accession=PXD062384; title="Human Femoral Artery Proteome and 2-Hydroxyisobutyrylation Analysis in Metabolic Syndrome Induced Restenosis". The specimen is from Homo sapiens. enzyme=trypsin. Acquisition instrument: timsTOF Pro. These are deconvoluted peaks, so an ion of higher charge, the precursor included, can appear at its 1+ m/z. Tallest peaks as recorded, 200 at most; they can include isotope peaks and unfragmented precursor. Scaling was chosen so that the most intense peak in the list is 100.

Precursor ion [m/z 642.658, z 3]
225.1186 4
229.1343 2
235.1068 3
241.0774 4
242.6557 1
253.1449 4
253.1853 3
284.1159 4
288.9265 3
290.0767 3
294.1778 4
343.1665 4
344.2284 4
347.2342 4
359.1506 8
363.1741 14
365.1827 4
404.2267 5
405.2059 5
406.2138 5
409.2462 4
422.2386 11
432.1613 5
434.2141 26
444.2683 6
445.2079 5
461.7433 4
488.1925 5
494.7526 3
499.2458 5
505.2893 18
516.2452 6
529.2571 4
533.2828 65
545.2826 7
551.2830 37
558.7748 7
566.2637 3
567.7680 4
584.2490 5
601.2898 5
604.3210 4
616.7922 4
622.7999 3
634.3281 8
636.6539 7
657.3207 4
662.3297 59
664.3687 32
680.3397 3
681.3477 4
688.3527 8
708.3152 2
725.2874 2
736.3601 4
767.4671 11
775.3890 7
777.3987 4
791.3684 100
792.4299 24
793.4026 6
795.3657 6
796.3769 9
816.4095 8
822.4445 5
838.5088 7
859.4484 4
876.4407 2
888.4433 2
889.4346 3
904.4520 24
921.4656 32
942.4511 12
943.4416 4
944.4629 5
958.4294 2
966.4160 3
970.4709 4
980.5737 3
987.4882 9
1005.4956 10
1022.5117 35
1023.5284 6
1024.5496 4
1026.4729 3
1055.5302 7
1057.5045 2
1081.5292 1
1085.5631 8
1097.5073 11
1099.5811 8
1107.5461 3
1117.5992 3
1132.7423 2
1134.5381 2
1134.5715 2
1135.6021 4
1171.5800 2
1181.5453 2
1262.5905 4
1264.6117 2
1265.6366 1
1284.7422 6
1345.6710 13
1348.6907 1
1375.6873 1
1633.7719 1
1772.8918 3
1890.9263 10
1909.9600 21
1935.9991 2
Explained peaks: 791.3684 b7; 533.2828 b5; 662.3297 b6; 551.2830 y4; 1022.5117 y8; 921.4656 y7; 664.3687 y5; 434.2141 b4; 792.4299 y6; 904.4520 b8; 505.2893 a5; 363.1741 b3; 422.2386 y3; 1005.4956 b9; 987.4882 b9-H2O; 688.3527 b12++; 634.3281 a6; 775.3890 y6-NH3; 558.7748 b10-H2O++; 636.6539 precursor-H2O+++; 404.2267 y3-H2O; 405.2059 y3-NH3; 1135.6021 y9; 294.1778 y2; 1262.5905 b11; 567.7680 b10++; 1117.5992 y9-H2O; 622.7999 b11-H2O++; 1134.5381 b10; 1375.6873 b12
Leading candidate: [Delta:H(2)C(2)]-HAQAVEELTEQLEQFK
Est. probability: 0.85
Calculated mass: 1924.9531 Da
Share of listed intensity explained: 60%
Backbone bonds with an ion: 12 of 15
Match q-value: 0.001
Protein match: Myosin-11 (MYH11, P35749)
Taxon: Homo sapiens
Neutral mass: 1924.952 Da
Order not fixed by the main ion series: H1-Q3, F15-K16